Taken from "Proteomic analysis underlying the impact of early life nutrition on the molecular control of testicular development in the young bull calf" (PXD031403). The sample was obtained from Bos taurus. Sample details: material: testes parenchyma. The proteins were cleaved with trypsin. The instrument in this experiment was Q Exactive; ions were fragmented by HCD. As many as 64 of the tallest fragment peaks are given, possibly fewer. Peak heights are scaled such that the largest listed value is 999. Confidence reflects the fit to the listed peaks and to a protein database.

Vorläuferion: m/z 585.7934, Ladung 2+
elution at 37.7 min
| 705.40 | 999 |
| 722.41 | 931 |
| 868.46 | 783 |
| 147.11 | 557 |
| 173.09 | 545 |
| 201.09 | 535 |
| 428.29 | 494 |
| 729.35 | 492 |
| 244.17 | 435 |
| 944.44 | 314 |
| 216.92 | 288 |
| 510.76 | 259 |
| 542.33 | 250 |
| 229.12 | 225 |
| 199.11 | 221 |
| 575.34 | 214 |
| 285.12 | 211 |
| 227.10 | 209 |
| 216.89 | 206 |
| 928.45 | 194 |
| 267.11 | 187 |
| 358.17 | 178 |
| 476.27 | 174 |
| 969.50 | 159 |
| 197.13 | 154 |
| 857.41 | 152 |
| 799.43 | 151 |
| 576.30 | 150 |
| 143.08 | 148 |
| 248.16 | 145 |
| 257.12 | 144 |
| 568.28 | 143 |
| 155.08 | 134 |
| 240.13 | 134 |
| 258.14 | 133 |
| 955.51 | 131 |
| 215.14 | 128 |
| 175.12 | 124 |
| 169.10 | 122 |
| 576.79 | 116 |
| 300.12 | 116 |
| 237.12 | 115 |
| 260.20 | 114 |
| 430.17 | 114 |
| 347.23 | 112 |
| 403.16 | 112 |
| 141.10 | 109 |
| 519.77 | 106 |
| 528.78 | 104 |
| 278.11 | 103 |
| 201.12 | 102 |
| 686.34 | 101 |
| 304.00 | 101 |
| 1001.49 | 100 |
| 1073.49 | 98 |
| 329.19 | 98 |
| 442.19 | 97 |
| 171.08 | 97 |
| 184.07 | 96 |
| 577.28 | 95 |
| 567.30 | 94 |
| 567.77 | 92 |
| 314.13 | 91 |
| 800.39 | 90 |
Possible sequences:
1. GGSTYYNPALK - 0.99
Precursor mass error: +0.5 ppm
Cleavages seen: 7 of 10
From protein: Ig-like domain-containing protein (A0ABI0NJN8)
Residues: 54-64
Termini: one end was not made by the enzyme
Order taken from the database: G1-S3, P8-A9
Peak assignments: y(1) = 147.11 | b(3)-H2O = 184.07 | y(2) = 260.20 | b(4)-H2O = 285.12 | y(4) = 428.29 | y(9)-H2O^2 = 519.77 | y(5) = 542.33 | prec-H2O^2 = 576.79 | prec-NH3^2 = 577.28 | y(6) = 705.40 | y(7) = 868.46 | y(8) = 969.50